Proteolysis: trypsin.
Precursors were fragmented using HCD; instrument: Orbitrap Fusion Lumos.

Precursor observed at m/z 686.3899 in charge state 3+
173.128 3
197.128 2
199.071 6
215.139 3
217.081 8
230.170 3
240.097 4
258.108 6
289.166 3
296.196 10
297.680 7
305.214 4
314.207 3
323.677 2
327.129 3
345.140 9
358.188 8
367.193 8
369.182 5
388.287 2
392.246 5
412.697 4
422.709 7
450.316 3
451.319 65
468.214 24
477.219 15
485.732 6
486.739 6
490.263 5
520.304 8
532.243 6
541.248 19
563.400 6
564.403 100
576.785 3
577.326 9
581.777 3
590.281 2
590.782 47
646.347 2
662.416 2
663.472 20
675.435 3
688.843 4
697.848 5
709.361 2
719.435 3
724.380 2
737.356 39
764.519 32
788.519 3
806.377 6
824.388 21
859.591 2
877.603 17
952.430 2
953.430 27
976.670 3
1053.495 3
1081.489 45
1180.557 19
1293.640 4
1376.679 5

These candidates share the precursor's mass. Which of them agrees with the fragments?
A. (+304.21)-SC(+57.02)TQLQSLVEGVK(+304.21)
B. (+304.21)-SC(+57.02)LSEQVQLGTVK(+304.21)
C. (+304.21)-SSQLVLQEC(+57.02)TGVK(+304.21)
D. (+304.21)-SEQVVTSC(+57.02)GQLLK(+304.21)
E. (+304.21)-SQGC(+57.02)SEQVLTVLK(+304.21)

(+304.21)-SQGC(+57.02)SEQVLTVLK(+304.21), choice E. In terms of matched b and y ions, the counts are 2 for A, 2 for B, 2 for C, 3 for D and 15 for E.

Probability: 99%
Assignments:
197.13 internal LT-18
199.07 internal SE-18
215.14 internal LT
217.08 internal SE
240.10 internal EQ-18
258.11 internal EQ
296.20 internal VLT-18
305.21 whole tag
314.21 internal VLT
327.13 internal SEQ-18
345.14 internal SEQ
392.25 b1
451.32 y1
520.30 b2
564.40 y2
577.33 b3
663.47 y3
709.36 a4
737.36 b4
764.52 y4
806.38 b5-18
824.39 b5
859.59 y5-18
877.60 y5
953.43 b6
976.67 y6
1053.50 a7
1081.49 b7
1180.56 b8
1293.64 b9
1376.68 b10-18
Another precursor seems to contribute: (+304.21)-VISALAEM(+15.99)DSGPNK(+304.21)/3 at m/z 686.05, with y3 662.42, b4 675.44, y4 719.44, b5 788.52